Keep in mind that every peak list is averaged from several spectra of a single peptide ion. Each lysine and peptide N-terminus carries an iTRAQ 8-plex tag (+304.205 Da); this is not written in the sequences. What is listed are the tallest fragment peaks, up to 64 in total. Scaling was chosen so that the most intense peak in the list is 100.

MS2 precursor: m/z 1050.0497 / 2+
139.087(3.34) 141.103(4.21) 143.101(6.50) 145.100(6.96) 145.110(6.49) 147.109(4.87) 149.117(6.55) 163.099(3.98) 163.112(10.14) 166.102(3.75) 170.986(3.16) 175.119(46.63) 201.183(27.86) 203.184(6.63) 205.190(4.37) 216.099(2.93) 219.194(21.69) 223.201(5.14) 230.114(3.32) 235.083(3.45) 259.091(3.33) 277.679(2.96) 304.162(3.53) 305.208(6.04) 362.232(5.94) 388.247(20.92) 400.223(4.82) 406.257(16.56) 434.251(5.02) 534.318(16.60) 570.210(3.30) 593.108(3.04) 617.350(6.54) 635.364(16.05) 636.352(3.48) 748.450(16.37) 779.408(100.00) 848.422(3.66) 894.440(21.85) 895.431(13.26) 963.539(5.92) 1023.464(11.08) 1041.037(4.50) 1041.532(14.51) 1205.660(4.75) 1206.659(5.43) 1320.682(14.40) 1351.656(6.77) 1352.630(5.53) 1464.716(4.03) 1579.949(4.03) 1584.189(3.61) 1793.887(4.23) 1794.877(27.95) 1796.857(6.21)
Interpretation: TQTLSQLEN(deam)SGAFIER [firm, 99%]
Protein: Glycine dehydrogenase (decarboxylating) (gcvP, P33195)
Residues: 2-17
Species: Escherichia coli
Order not fixed by the main ion series: S5-Q6, S10-G11, A12-I14
Annotated peaks:
175.12 → y(1)
304.16 → y(2)
779.41 → y(7)
894.44 → y(8)
1023.46 → y(9)
1351.66 → y(12)
406.26 → b(1)
534.32 → b(2)
635.36 → b(3)
748.45 → b(4)
963.54 → b(6)
1205.66 → b(8)
1320.68 → b(9)
1464.72 → b(11)
400.22 → y(3)-NH3
617.35 → b(3)-H2O
1041.04 → prec-H2O 2+
1041.53 → prec-NH3 2+
216.10 → internal SQ
230.11 → internal QT
305.21 → intact tag
895.43 → y(8) M+1
1206.66 → b(8) M+1

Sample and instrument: Sampled organism(s): Escherichia coli. The data were collected using HCD fragmentation.